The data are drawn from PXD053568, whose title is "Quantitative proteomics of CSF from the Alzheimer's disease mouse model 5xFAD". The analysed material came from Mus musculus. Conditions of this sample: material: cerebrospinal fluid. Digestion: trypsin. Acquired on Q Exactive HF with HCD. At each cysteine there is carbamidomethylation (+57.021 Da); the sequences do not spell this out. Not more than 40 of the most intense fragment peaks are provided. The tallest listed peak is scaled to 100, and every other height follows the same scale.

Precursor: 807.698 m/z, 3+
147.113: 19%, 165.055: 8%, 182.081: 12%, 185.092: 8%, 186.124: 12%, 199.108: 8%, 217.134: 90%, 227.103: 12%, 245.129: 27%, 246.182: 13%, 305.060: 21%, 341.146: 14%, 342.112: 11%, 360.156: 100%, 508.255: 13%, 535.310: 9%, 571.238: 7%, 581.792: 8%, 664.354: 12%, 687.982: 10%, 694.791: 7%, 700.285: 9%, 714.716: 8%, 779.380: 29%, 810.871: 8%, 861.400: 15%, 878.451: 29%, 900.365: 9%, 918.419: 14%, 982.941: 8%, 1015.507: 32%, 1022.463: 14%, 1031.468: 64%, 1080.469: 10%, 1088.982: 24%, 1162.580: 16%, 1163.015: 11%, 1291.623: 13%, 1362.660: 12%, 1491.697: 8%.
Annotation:
  147.11 y1 +K
  246.18 y2 +V
  535.31 y5 +STT
  664.35 y6 +E
  779.38 y7 +D
  878.45 y8 +V
  1015.51 y9 +H
  508.26 y9^2+
  1162.58 y10 +F
  581.79 y10^2+
  1291.62 y11 +E
  1362.66 y12 +A
  1491.70 y13 +E
  810.87 y14^2+ +E
  861.40 y15^2+ +T
  918.42 y16^2+ +N
  982.94 y17^2+ +E
  1031.47 y18^2+ +P
  687.98 y18^3+
  1088.98 y19^2+ +D
  245.13 b2 +PF
  360.16 b3 +D
  1022.46 y18-H2O^2+
  1080.47 y19-NH3^2+
  217.13 a2
  199.11 internal PE-CO
  227.10 internal PE
  341.15 internal PEN
  571.24 internal PENTE
Hits:
* PFDPENTEEAEFHVDESTTVK: 0.99
Elemental formula: C105H153N25O41 | Bond coverage: 17 of 20 | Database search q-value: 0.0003 | Peptide ends: one end was not made by the enzyme | Order taken from the database: P1-F2, S17-T19